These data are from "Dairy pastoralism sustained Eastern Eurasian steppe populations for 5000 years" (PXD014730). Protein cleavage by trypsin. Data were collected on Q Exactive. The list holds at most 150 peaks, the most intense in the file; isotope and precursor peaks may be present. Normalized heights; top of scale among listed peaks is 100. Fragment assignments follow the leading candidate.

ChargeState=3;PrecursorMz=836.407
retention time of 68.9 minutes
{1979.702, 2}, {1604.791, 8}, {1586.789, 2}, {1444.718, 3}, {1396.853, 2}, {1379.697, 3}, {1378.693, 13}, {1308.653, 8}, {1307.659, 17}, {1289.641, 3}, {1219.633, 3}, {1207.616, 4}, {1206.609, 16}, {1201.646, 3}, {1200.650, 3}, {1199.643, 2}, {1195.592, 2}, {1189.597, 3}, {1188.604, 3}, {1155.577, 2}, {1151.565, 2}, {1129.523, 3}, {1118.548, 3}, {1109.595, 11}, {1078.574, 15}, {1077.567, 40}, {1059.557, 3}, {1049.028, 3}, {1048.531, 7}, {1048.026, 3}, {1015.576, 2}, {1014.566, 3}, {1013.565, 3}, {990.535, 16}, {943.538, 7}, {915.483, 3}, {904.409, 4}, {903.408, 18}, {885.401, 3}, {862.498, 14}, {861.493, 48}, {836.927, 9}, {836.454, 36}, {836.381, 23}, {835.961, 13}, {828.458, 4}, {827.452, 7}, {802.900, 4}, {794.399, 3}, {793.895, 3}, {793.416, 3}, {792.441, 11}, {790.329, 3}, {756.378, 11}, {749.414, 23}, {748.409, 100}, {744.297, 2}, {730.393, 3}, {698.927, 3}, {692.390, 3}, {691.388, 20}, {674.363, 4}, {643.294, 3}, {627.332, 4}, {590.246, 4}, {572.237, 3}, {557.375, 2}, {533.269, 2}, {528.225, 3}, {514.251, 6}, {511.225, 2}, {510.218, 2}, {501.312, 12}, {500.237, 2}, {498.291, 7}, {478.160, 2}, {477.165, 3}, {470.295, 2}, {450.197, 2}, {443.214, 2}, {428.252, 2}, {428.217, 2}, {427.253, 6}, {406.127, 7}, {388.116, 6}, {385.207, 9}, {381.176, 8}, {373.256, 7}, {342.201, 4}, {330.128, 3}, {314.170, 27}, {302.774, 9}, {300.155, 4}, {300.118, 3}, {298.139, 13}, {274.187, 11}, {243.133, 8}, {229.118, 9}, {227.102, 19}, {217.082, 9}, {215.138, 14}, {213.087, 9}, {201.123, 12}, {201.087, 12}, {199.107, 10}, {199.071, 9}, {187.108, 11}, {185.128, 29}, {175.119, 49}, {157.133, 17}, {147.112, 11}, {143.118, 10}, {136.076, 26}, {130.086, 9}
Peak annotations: 175.119 = y1, 274.187 = y2, 373.256 = y3, 501.312 = y4, 691.388 = y5, 748.409 = y6, 861.493 = y7, 990.535 = y8, 1077.567 = y9, 1206.609 = y10, 1307.659 = y11, 1378.693 = y12, 1604.791 = y14, 802.900 = y14^2, 185.128 = b2, 314.170 = b3, 427.253 = b4, 498.291 = b5, 627.332 = b6, 756.378 = b7, 903.408 = b8, 674.363 = y5-NH3, 1059.557 = y9-H2O, 1188.604 = y10-H2O, 1289.641 = y11-H2O, 1586.789 = y14-H2O, 793.895 = y14-H2O^2, 885.401 = b8-H2O, 157.133 = a2, 470.295 = a5, 199.071 = internal ES-H2O, 199.107 = internal PE-CO, 201.087 = internal AE, 215.138 = internal EL-CO, 217.082 = internal ES, 227.102 = internal PE, 243.133 = internal EL, 298.139 = internal PEA, 300.155 = internal EIG, 330.128 = internal AEE, 385.207 = internal AELA, 388.116 = internal EEM(ox)-H2O, 406.127 = internal EEM(ox), 443.214 = internal ELAE, 477.165 = internal AEEM(ox), 528.225 = internal PEATE, 428.252 = b4 iso1, 692.390 = y5 iso1, 749.414 = y6 iso1, 794.399 = y14-H2O^2 iso1, 862.498 = y7 iso1, 904.409 = b8 iso1, 1078.574 = y9 iso1, 1189.597 = y10-H2O iso1, 1207.616 = y10 iso1, 1308.653 = y11 iso1, 1379.697 = y12 iso1
Suggested sequence: IAELAEEM(ox)PEATESEIGW(kyn)QVVR
ID confidence: highly likely, 90%
PTMs: oxidation on M8 and oxidation to kynurenine on W18
Calculated monoisotopic mass: 2506.1897 Da
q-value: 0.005
Neutral mass: 2506.199 Da
Order taken from the database: I1-A2, P9-E10